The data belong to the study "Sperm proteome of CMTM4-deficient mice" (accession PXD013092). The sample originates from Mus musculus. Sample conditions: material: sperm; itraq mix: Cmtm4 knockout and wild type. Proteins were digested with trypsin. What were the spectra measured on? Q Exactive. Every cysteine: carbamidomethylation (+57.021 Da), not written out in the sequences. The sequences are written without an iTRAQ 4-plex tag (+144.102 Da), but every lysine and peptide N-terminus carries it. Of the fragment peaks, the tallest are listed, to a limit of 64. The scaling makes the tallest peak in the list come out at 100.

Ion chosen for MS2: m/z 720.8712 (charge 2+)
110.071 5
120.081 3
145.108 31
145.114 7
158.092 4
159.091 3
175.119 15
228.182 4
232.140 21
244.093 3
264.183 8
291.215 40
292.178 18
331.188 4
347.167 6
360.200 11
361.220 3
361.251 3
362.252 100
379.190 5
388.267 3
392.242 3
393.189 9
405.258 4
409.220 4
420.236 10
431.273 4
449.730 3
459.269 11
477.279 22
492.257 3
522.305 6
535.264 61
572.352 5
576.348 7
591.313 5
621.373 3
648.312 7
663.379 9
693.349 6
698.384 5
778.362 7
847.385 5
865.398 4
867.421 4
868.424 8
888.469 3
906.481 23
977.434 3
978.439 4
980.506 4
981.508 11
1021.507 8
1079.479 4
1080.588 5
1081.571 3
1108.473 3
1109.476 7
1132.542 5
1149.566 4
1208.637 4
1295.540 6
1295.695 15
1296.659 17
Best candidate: FQDWGSVDAK (prob. 99%)
Modified residues: only the fixed ones
Elemental formula: C60[13C]6H97N15[15N]2O19
Share of listed intensity explained: 60%
Backbone bonds with an ion: 8 of 9
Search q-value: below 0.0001
Protein: Gamma-crystallin C (Crygc, Q61597)
Location: 154-163
Stretches of unproven order: W4-G5
Identified fragments:
291.215 y1
362.252 y2
477.279 y3
576.348 y4
663.379 y5
906.481 y7
1021.507 y8
1149.566 y9
292.178 b1
420.236 b2
535.264 b3
778.362 b5
865.398 b6
459.269 y3-H2O
888.469 y7-H2O
1132.542 y9-NH3
847.385 b6-H2O
264.183 a1
392.242 a2
244.093 int QD
120.081 immonium F
159.091 immonium W
145.108 whole tag